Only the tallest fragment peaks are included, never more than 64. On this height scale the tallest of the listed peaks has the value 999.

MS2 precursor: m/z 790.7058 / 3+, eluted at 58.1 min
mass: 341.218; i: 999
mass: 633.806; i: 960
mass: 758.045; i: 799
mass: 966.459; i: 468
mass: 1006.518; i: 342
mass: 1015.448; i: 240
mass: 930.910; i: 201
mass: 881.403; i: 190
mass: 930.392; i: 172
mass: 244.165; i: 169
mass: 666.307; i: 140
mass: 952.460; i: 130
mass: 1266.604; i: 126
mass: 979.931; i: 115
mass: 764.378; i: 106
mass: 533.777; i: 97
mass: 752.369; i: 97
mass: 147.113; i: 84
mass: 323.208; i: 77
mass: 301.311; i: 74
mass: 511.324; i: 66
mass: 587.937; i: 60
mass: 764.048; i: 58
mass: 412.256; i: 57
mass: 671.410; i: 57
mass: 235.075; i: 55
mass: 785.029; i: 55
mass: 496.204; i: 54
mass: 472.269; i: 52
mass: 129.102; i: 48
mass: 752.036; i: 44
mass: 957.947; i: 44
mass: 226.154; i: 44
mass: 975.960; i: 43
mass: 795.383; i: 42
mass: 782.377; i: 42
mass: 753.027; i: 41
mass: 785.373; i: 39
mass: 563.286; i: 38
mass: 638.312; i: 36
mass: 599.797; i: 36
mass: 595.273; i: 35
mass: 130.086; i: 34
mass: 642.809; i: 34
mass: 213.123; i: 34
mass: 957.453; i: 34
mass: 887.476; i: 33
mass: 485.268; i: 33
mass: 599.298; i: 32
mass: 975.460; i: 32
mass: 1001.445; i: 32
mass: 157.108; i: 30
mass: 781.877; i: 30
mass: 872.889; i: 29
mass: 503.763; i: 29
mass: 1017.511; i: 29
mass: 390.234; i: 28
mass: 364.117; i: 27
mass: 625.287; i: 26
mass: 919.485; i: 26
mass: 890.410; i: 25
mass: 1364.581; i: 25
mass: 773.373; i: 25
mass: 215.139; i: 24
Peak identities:
- 147.113: y1
- 244.165: y2
- 341.218: y3
- 412.256: y4
- 511.324: y5
- 1006.518: y10
- 503.763: y10^2+
- 472.269: b4
- 533.777: b9^2+
- 599.298: b10^2+
- 1364.581: b11
- 872.889: b15^2+
- 930.392: b16^2+
- 979.931: b17^2+
- 1015.448: b18^2+
- 129.102: y1-H2O
- 130.086: y1-NH3
- 226.154: y2-H2O
- 323.208: y3-H2O
- 795.383: y8-NH3
- 1266.604: b11-H3PO4
- 633.806: b11-H3PO4^2+
- 881.403: b16-H3PO4^2+
- 966.459: b18-H3PO4^2+
- 758.045: prec-H3PO4^3+
- 785.029: prec-NH3^3+
- 496.204: internal-PPEGD
- 595.273: internal-PPEGDV
- 599.797: b10^2+ isotope
Proposed sequence: RIMAPPERDMS[Phospho]PPEGDVAPPK - secure
PTMs: phosphorylation on S11
Theoretical neutral mass: 2369.0909 Da
Precursor mass error: +2.0 ppm
Matched intensity: 75%
Cleavages seen: 10 of 20
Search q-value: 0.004
Order not fixed by the main ion series: R1-A4, P5-D9, P12-G15

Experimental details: The sample was taken from Mus musculus. Sample conditions: strain: C57BL/10J; extract: SDS lysate, MED FASP LysC and trypsin digest. Protein digestion was performed with trypsin. Recorded with HCD fragmentation (instrument: Q Exactive HF).